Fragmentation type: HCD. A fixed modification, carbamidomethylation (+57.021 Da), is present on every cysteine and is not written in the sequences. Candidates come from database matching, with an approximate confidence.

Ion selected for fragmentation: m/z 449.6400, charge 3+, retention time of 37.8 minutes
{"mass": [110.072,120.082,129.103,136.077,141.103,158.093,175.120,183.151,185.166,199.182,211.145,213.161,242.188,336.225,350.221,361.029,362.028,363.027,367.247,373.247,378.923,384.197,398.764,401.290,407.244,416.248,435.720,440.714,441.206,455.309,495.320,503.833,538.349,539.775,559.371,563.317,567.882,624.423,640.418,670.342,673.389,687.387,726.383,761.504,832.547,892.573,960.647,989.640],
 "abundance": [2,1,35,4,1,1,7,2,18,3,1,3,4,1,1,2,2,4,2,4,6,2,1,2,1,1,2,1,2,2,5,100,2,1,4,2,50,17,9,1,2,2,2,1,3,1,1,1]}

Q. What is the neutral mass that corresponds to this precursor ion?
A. 1345.898 Da, from (m/z − 1.00728) × 3.

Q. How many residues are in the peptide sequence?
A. Number of residues: 12.

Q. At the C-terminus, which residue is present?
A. The residue is arginine (R).

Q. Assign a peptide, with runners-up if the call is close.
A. VLKPLRPILAAR [very high, 99%]

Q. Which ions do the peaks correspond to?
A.
mz,ion
158.093,y1-NH3
175.120,y1
185.166,a2
211.145,b4-NH3++
213.161,b2
242.188,int. LK
336.225,y9+++
367.247,int. PLR
378.923,y10+++
398.764,y7++
455.309,y8++
495.320,y9-NH3++
503.833,y9++
559.371,y10-NH3++
567.882,y10++
624.423,y11++
640.418,y6
892.573,y8-NH3
989.640,y9-NH3